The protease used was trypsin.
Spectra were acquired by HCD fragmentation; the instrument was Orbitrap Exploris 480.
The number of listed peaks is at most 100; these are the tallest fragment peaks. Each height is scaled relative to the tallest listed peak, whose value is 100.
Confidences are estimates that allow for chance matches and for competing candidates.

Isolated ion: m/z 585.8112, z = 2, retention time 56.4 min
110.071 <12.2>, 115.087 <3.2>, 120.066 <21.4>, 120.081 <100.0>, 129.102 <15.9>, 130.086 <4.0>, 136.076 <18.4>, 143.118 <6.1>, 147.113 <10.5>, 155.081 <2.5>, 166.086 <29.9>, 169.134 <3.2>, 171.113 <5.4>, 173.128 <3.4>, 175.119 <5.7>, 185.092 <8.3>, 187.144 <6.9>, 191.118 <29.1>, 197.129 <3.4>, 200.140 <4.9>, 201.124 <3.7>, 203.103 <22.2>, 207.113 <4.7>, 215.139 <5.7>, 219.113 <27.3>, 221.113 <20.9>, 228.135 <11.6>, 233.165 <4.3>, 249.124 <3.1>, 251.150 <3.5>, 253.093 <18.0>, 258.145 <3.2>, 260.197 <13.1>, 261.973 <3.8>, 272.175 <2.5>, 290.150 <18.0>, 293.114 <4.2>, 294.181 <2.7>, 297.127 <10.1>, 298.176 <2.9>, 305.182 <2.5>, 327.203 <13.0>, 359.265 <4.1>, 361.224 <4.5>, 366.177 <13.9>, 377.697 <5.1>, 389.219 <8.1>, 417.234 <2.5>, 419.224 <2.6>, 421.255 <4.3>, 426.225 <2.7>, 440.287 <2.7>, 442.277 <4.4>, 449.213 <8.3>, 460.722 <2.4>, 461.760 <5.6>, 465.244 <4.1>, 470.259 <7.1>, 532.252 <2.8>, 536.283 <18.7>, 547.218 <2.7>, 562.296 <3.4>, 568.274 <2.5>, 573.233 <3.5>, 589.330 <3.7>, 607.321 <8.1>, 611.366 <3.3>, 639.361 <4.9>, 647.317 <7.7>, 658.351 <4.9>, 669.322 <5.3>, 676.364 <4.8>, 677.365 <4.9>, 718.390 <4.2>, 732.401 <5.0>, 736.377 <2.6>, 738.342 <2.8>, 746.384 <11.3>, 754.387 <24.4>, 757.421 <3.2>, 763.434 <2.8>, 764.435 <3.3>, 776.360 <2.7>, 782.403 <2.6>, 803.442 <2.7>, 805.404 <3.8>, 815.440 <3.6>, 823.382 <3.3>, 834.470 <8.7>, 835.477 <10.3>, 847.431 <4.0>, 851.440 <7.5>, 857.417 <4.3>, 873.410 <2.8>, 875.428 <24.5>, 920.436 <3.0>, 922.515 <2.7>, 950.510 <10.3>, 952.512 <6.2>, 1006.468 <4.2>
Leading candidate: FAAVIHDPVTT (very strong, 99%)
Explained intensity: 51% | Backbone bonds with an ion: 9 of 10 | Neutral mass: 1169.608 Da | Order not fixed by the main ion series: F1-A2
Annotated peaks:
F immonium	120.081
a2	191.118
b2	219.113
b7	754.387
y2-H2O	203.103
y1	120.066
y2	221.113
b3	290.150
internal HD	253.093
internal IHD	366.177
H immonium	110.071
b9	950.510
internal HDPV	449.213
b4	389.219
b8	851.440
y9	952.512
internal AV-CO	143.118
internal AV	171.113
y6	669.322
b7++	377.697
b6	639.361
a4	361.224
internal AVIH	421.255
internal VIHD	465.244
internal VT	201.124
internal IH	251.150
internal PV	197.129
internal VT-CO	173.128
a6	611.366
internal PV-CO	169.134
internal PVT	298.176
a9	922.515
b8++	426.225
b7-H2O	736.377
y7	782.403
y4	417.234